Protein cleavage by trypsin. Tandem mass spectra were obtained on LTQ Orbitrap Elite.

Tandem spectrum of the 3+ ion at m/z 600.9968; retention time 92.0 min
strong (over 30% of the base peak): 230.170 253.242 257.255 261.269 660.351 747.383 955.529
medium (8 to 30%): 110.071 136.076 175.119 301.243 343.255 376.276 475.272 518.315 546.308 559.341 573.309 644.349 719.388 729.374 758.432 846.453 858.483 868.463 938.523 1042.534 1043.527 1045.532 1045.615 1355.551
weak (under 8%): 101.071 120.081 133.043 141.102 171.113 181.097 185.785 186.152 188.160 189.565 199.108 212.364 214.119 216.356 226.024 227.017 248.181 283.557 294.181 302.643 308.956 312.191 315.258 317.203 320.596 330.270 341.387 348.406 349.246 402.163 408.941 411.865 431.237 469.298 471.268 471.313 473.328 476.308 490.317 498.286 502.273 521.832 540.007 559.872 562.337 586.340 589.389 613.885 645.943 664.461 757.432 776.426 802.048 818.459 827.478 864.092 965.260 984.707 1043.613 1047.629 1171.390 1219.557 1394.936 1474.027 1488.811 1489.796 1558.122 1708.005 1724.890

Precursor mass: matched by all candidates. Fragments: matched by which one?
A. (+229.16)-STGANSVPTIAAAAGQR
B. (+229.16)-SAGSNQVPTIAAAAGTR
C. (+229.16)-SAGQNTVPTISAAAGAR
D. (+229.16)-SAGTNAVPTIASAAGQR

A, namely (+229.16)-STGANSVPTIAAAAGQR. Tally of matched b and y ions: 14 for A, 4 for B, 3 for C and 6 for D.

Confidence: very high
Marked peaks:
- y1, 175.12
- y4, 431.24
- y5, 502.27
- y6, 573.31
- y7, 644.35
- y8, 757.43
- y9, 858.48
- y10, 955.53
- b1, 317.20
- b3, 475.27
- b4, 546.31
- b5, 660.35
- b6, 747.38
- b7, 846.45
- b6-H2O, 729.37
- a4, 518.32
- a6, 719.39
- a7, 818.46
- int AAA, 214.12
- int PTI-H2O, 294.18
- int PTI, 312.19
- Q immonium, 101.07
- cleaved tag, 230.17